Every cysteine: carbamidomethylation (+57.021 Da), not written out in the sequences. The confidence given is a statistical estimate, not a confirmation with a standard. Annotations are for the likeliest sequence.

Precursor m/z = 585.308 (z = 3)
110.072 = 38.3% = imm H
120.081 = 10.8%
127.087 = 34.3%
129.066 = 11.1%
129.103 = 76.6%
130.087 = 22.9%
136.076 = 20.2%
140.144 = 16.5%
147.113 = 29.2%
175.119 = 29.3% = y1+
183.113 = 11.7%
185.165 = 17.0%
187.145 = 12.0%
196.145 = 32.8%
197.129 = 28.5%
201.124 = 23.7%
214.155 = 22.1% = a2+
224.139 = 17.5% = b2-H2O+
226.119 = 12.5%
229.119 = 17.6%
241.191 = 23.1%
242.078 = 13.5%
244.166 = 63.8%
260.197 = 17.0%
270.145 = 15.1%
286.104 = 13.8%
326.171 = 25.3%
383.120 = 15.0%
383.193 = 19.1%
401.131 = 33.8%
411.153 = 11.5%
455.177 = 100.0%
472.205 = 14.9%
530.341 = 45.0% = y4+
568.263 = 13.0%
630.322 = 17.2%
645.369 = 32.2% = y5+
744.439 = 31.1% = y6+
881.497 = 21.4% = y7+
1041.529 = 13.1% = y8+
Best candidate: QLLDSGVCHVDKLNR
Estimated probability: 90%
Other candidates: -
Modified residues: only the fixed ones
Intensity explained: 24%
From protein: KN motif and ankyrin repeat domain-containing protein 2 (Kank2, Q8BX02)
Location: 677-691
Measured neutral mass: 1752.902 Da
Order not fixed by the main ion series: Q1-V7, K12-N14

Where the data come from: The sample originates from Mus musculus. Sample details: strain: C57BL/6J; material: isolated lung alveolar type 2 cells; genotype: Sftpc I73T knock-in (I73T/CreERT). Protein digestion was performed with trypsin. Instrument: Q Exactive HF (fragmentation by HCD).